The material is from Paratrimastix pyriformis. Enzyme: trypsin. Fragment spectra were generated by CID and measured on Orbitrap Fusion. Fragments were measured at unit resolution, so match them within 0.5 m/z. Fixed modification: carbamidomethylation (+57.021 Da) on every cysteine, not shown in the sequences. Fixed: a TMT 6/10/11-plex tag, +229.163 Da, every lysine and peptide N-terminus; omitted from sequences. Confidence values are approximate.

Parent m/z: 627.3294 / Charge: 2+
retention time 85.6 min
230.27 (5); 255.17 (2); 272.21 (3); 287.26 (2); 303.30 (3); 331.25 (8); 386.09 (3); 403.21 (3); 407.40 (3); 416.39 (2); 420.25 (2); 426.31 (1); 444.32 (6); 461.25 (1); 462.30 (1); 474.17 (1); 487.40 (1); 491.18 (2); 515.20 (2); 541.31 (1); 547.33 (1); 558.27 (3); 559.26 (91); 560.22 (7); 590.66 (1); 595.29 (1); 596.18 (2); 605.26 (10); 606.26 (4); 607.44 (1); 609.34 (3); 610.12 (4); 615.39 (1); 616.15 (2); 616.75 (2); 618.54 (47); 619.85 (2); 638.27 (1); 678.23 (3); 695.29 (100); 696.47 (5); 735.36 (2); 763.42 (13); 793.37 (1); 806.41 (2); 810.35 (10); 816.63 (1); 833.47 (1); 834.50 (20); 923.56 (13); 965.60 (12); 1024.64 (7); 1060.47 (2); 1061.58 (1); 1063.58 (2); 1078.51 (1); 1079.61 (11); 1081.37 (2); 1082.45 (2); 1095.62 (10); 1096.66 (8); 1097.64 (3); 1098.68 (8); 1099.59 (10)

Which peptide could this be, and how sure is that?
TIDGFAMNR, probability 0.99

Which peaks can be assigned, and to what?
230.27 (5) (?); 255.17 (2) (?); 272.21 (3) (y2-NH3); 287.26 (2) (?); 303.30 (3) (a1); 331.25 (8) (b1); 386.09 (3) (?); 403.21 (3) (y3-NH3); 407.40 (3) (?); 416.39 (2) (?); 420.25 (2) (y3); 426.31 (1) (?); 444.32 (6) (b2); 461.25 (1) (?); 462.30 (1) (?); 474.17 (1) (?); 487.40 (1) (?); 491.18 (2) (?); 515.20 (2) (?); 541.31 (1) (?); 547.33 (1) (?); 558.27 (3) (?); 559.26 (91) (b3); 560.22 (7) (b3 iso1); 590.66 (1) (?); 595.29 (1) (?); 596.18 (2) (?); 605.26 (10) (?); 606.26 (4) (?); 607.44 (1) (?); 609.34 (3) (?); 610.12 (4) (?); 615.39 (1) (?); 616.15 (2) (?); 616.75 (2) (?); 618.54 (47) (parent-H2O++); 619.85 (2) (?); 638.27 (1) (?); 678.23 (3) (y6-NH3); 695.29 (100) (y6); 696.47 (5) (y6 iso1); 735.36 (2) (a5); 763.42 (13) (b5); 793.37 (1) (?); 806.41 (2) (?); 810.35 (10) (y7); 816.63 (1) (?); 833.47 (1) (?); 834.50 (20) (b6); 923.56 (13) (y8); 965.60 (12) (b7); 1024.64 (7) (?); 1060.47 (2) (?); 1061.58 (1) (?); 1063.58 (2) (?); 1078.51 (1) (?); 1079.61 (11) (b8); 1081.37 (2) (?); 1082.45 (2) (?); 1095.62 (10) (?); 1096.66 (8) (?); 1097.64 (3) (?); 1098.68 (8) (?); 1099.59 (10) (?)

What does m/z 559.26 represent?
The ion b3 gives the peak at m/z 559.26; it corresponds to the first 3 residues (TID), charge 1+.

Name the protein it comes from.
SWIB/MDM2 and DEK domain protein (PAPYR_3864, A0ABQ8UNX2), residues 254 to 262.

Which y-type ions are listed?
y3, y6, y7 and y8.

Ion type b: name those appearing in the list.
b1, b2, b3, b5, b6, b7 and b8.